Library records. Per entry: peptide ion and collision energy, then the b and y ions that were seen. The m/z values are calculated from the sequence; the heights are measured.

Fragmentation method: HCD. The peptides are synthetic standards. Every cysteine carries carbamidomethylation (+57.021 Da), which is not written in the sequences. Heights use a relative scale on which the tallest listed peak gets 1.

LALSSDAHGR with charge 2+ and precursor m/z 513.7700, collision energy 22
421.709 / 1.00 = y8 2+; 729.327 / 0.66 = y7; 457.228 / 0.44 = y9 2+; 842.411 / 0.43 = y8
185.128 / 0.37 = b2; 642.295 / 0.26 = y6; 298.213 / 0.16 = b3; 365.167 / 0.13 = y7 2+
555.263 / 0.12 = y5; 913.449 / 0.11 = y9; 440.236 / 0.09 = y4; 385.245 / 0.08 = b4
232.140 / 0.06 = y2; 369.199 / 0.05 = y3; 795.400 / 0.05 = b8; 587.304 / 0.02 = b6

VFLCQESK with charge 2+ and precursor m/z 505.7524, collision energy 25
764.361 / 1.00 = y6; 247.144 / 0.37 = b2; 651.277 / 0.33 = y5; 911.429 / 0.27 = y7
456.218 / 0.16 = y7 2+; 382.684 / 0.11 = y6 2+; 234.145 / 0.05 = y2; 491.246 / 0.04 = y4
360.228 / 0.03 = b3; 363.187 / 0.02 = y3; 147.113 / 0.01 = y1

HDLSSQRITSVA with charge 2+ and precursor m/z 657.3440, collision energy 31
253.093 / 1.00 = b2; 1061.595 / 0.60 = y10; 1176.622 / 0.58 = y11; 563.286 / 0.37 = b10 2+
612.820 / 0.37 = b11 2+; 948.511 / 0.36 = y9; 519.770 / 0.20 = b9 2+; 366.177 / 0.18 = b3
861.479 / 0.13 = y8; 469.246 / 0.08 = b8 2+; 412.704 / 0.06 = b7 2+; 189.123 / 0.05 = y2
453.209 / 0.05 = b4; 646.388 / 0.04 = y6; 774.447 / 0.04 = y7; 540.241 / 0.03 = b5
824.401 / 0.03 = b7; 937.485 / 0.03 = b8; 1038.533 / 0.03 = b9; 1125.565 / 0.02 = b10
377.203 / 0.01 = y4

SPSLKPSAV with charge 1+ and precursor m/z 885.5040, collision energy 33
272.124 / 1.00 = b3; 385.208 / 0.74 = b4; 513.303 / 0.69 = b5; 185.092 / 0.60 = b2
373.208 / 0.48 = y4; 501.303 / 0.42 = y5; 610.356 / 0.13 = b6; 768.425 / 0.13 = b8
614.387 / 0.08 = y6; 697.388 / 0.08 = b7; 798.472 / 0.05 = y8

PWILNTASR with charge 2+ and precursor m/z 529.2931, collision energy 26
774.447 / 1.00 = y7; 284.139 / 0.81 = b2; 661.363 / 0.66 = y6; 397.223 / 0.28 = b3
548.279 / 0.28 = y5; 960.526 / 0.26 = y8; 510.307 / 0.07 = b4; 434.236 / 0.06 = y4
480.767 / 0.05 = y8 2+; 333.188 / 0.04 = y3; 262.151 / 0.03 = y2; 175.119 / 0.02 = y1
624.350 / 0.02 = b5

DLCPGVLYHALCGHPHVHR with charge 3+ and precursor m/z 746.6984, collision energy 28
925.473 / 1.00 = y16 2+; 389.149 / 0.16 = b3; 798.902 / 0.12 = y13 2+; 645.358 / 0.10 = y5
1005.489 / 0.10 = y17 2+; 229.118 / 0.09 = b2; 876.947 / 0.09 = y15 2+; 742.360 / 0.08 = y12 2+
175.119 / 0.07 = y1; 660.828 / 0.06 = y11 2+; 848.436 / 0.04 = y14 2+; 592.299 / 0.03 = y10 2+
918.439 / 0.03 = b8; 999.469 / 0.03 = y8; 312.178 / 0.02 = y2; 323.183 / 0.01 = y5 2+
556.780 / 0.01 = y9 2+; 1112.553 / 0.01 = y9; 1183.590 / 0.01 = y10

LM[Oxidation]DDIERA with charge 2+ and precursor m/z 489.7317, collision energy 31
718.337 / 1.00 = y6; 865.372 / 0.32 = y7; 488.283 / 0.27 = y4; 603.310 / 0.26 = y5
375.199 / 0.13 = y3; 261.127 / 0.10 = b2; 246.156 / 0.08 = y2; 433.190 / 0.08 = y7 2+
491.181 / 0.04 = b4; 376.154 / 0.03 = b3

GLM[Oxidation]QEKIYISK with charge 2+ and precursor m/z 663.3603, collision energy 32
234.145 / 1.00 = y2; 510.292 / 0.32 = y4; 578.308 / 0.32 = y9 2+; 147.113 / 0.31 = y1
171.113 / 0.24 = b2; 816.428 / 0.24 = b7; 347.229 / 0.23 = y3; 751.471 / 0.19 = y6
880.514 / 0.19 = y7; 979.492 / 0.18 = b8; 623.376 / 0.17 = y5; 1008.572 / 0.16 = y8
318.148 / 0.15 = b3; 575.249 / 0.12 = b5; 1092.576 / 0.08 = b9; 446.207 / 0.05 = b4
703.344 / 0.05 = b6; 634.850 / 0.04 = y10 2+; 1155.608 / 0.04 = y9; 490.250 / 0.02 = b8 2+
504.790 / 0.02 = y8 2+; 590.308 / 0.02 = b10 2+; 1179.608 / 0.01 = b10